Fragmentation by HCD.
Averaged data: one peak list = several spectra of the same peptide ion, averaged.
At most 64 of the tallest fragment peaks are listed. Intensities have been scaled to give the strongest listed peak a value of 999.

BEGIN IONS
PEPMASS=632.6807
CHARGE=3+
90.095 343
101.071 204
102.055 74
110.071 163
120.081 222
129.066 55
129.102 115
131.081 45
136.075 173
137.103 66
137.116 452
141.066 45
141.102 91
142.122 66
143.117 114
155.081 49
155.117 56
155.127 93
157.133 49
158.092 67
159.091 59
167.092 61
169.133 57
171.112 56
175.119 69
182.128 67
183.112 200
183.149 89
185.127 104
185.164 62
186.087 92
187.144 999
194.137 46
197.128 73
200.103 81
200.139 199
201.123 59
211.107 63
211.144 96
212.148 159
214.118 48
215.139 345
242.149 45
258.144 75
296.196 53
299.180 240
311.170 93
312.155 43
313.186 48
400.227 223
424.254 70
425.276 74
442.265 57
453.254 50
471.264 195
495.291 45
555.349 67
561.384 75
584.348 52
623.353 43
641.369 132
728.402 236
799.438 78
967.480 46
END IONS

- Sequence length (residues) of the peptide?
  The peptide has 20 residues.

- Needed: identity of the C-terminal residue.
  Lysine [K].

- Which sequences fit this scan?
  TILNLVNAGNSASGLATSGK(+8.01)
Estimated probability: 99%

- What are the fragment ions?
  int(AG-CO): 101.071
int(AG): 129.066
y1-H2O: 137.116
int(GL-CO): 143.117
y1: 155.127
int(LA-CO): 157.133
int(NA-CO): 158.092
int(GL): 171.112
int(LA): 185.127
int(NA): 186.087
a2: 187.144
y2-H2O: 194.137
b2-H2O: 197.128
y2: 212.148
int(VN): 214.118
b2: 215.139
int(GLA): 242.149
int(SGL): 258.144
y3: 299.180
y4: 400.227
b4-H2O: 424.254
b4: 442.265
y5-H2O: 453.254
y5: 471.264
b5: 555.349
y6: 584.348
y7-H2O: 623.353
y7: 641.369
y8: 728.402
y9: 799.438